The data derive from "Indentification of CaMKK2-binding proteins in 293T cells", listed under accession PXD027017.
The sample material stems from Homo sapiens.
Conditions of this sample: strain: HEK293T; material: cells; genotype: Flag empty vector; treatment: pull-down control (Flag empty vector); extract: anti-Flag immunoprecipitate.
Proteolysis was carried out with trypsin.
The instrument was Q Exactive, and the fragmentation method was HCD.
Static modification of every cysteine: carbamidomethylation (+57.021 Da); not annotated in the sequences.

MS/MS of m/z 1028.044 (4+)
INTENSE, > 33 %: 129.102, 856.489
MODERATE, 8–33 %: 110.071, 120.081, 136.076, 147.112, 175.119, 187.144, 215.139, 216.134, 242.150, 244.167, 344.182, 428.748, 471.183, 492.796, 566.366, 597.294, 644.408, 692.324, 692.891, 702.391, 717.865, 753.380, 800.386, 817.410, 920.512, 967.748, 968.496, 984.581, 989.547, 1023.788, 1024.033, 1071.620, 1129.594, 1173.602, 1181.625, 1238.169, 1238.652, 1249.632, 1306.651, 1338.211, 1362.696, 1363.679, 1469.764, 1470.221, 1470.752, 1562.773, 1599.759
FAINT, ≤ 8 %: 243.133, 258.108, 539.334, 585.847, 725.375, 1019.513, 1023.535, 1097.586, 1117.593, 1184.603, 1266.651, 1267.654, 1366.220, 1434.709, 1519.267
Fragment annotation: -
Interpretation: unidentified
Observed mass: 4108.147 Da